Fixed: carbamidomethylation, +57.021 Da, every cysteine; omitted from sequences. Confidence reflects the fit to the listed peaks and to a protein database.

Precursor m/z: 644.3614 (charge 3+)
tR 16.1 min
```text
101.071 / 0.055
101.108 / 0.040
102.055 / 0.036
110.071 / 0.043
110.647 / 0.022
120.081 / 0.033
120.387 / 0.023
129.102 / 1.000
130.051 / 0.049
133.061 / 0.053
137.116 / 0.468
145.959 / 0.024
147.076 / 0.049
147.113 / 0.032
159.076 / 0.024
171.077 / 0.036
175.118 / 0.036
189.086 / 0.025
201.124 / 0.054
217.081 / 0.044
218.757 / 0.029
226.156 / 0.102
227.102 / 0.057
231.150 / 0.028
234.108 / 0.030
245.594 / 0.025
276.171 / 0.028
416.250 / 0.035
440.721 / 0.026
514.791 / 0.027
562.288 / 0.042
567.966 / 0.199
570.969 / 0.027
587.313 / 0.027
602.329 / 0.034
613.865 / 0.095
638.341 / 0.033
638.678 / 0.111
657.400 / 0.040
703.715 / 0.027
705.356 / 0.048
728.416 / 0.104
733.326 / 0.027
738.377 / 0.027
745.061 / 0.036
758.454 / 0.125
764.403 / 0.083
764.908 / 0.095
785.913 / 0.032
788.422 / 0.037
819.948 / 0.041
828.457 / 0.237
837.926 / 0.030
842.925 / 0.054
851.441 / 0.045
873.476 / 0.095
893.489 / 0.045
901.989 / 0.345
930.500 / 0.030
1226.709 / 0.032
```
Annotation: 147.113 = y(1)+, 657.400 = y(5)+, 758.454 = y(6)+, 873.476 = y(7)+, 1226.709 = y(10)+, 613.865 = y(10)++, 728.416 = y(12)++, 901.989 = y(15)++, 276.171 = b(2)+, 705.356 = b(6)+, 930.500 = b(8)+, 587.313 = b(10)++, 764.403 = b(13)++, 828.457 = b(14)++, 129.102 = y(1)-H2O+, 893.489 = y(15)-NH3++, 819.948 = b(14)-NH3++, 101.108 = a(1)+, 638.678 = parent-NH3+++, 101.071 = immonium Q, 102.055 = immonium E, 120.081 = immonium F, 764.908 = b(13)++ isotope
Top hit: KFAETQPKKDTPRKEK (99%)
Monoisotopic mass: 1930.0636 Da
Precursor error: -0.6 ppm
Explained intensity: 59%
Backbone bonds with an ion: 11 of 15
Protein match: Elongation factor 1-gamma (EEF1G, P26641)
Protein positions: 220-235
Taxon: Homo sapiens
Order not shown by the fragments: A3-E4, T5-Q6, P7-K8, P12-R13

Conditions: Material from Homo sapiens was analysed. Conditions of this sample: strain: MCF-7; material: cell lysate; method: SILAC, Q Exactive; silac pair: MCF-7 vs MCF-7 control. Proteolysis: trypsin. Peptides were fragmented with HCD.